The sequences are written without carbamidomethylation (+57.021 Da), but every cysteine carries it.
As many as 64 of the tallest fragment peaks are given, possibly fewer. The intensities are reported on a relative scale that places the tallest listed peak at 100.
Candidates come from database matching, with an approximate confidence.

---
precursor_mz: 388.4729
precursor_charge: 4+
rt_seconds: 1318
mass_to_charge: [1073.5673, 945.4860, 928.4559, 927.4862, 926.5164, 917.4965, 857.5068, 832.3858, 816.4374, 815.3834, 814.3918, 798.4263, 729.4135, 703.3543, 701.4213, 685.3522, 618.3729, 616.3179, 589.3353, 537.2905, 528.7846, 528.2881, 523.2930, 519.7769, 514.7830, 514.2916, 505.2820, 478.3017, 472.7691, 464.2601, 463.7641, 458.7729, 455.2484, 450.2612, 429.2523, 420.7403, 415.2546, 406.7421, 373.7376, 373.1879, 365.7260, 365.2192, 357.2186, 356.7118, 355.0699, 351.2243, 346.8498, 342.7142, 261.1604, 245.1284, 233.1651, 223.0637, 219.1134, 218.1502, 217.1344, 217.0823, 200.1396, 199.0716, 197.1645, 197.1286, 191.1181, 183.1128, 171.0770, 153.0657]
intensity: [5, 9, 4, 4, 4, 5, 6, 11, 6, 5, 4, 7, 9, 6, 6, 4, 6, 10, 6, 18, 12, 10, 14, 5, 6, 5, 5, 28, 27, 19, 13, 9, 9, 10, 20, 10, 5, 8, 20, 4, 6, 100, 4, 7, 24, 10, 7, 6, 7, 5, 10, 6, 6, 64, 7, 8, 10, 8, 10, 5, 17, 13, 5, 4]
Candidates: {"KLSRPFQSEIFAK": "90%"}
Modified residues: none; Molecular formula: C72H115N19O19; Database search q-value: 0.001; Protein: Mitogen-activated protein kinase 13 (MAPK13, O15264); Residues the ladder does not order: K1-Q7, A12-K13
Ions assigned: 365.22 = y3; 218.15 = y2; 478.30 = y4; 472.77 = b8++; 429.25 = b7++; 464.26 = b8-NH3++; 537.29 = b9++; 191.12 = internal-FA-CO; 183.11 = y3++; 463.76 = b8-H2O++; 528.78 = b9-H2O++ M+1; 233.17 = internal-IF-CO; 420.74 = b7-NH3++; 528.29 = b9-H2O++; 200.14 = y2-H2O; 217.08 = internal-SE; 199.07 = internal-SE-H2O; 217.13 = internal-PF-CO; 261.16 = internal-IF; 356.71 = b6-NH3++; 219.11 = internal-FA; 857.51 = b7; 589.34 = y5-H2O; 245.13 = internal-PF; 1073.57 = b9; 373.19 = internal-PFQ; 926.52 = b8-H2O

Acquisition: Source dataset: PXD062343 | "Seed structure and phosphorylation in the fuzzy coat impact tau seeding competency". The biological source of the sample is Homo sapiens. Sample details: treatment: GSK3 beta + SAPK4 (MAPK13) + CK1 delta kinases. The peptides result from digestion with trypsin. Fragmentation: HCD; instrument: Orbitrap Exploris 480.